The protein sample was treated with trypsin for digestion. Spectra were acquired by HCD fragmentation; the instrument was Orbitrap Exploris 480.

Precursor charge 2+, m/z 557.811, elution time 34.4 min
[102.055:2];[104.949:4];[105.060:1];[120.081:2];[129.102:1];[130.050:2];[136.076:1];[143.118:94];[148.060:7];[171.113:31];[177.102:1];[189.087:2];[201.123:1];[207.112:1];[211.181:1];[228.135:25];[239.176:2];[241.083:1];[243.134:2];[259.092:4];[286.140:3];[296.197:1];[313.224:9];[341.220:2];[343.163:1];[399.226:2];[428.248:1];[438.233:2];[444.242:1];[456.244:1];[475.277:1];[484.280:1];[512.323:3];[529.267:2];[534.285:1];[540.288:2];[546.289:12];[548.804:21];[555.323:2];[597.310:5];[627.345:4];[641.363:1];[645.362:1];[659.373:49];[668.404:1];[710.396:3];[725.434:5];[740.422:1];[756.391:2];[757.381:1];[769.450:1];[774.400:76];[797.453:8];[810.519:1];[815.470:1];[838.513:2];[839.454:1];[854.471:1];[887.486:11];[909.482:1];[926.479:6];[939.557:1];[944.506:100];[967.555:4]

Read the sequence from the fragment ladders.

In neutral form, the 2+ precursor at m/z 557.811 has a mass of 1113.607 Da.

Series: y; read from: C-terminus; start: water plus a proton (19.018):
y1 148.060: +129.042 = E
y? 546.289: +398.229 = a gap, not read here
y? 659.373: +113.084 = L/I
y? 774.400: +115.027 = D
y? 887.486: +113.086 = L/I
y? 944.506: +57.020 = G
The gap from the last y ion to the whole peptide (MH+) is 170.11, which corresponds to perhaps A + V, or G + L/I (order unknown)

From the N-terminus, the b series, with one proton (1.007) as its origin:
b2 171.113: +170.106 = perhaps A + V, or G + L/I (order unknown)
b3 228.135: +57.022 = G
b4 341.220: +113.085 = L/I
b5 456.244: +115.024 = D
b7 725.434: +269.190 = perhaps L/I + R (order unknown)
b8 838.513: +113.079 = L/I
b9 967.555: +129.042 = E
Mass difference, last b ion to MH+ minus H2O: 129.05 = E

The complement of y 546.289 lies 156.10 from b 725.434: R

Combined: [gap 170.106]GLDLRLEE. These steps give only the mass of each gap. Read L as L or I.

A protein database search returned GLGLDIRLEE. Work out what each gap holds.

170.106 = GL (calculated 170.106)
The whole peptide comes to 1113.603 Da, against 1113.607 measured.

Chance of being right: 99%
Matched peaks:
ion	m/z
y1	148.060
y4	546.289
y5	659.373
y6	774.400
y7	887.486
y7++	444.242
y8	944.506
b2	171.113
b3	228.135
b4	341.220
b5	456.244
b7	725.434
b8	838.513
b9	967.555
b9++	484.280
y1-H2O	130.050
y2-H2O	259.092
y4-NH3	529.267
y5-H2O	641.363
y6-H2O	756.391
y6-NH3	757.381
b5-H2O	438.233
b9-H2O++	475.277
a2	143.118
a4	313.224
a5	428.248
a8	810.519
a9	939.557
prec-H2O++	548.804
int(LE)	243.134
int(GLD)	286.140
int(LGLD)	399.226
int(IRLE)	512.323
immonium E	102.055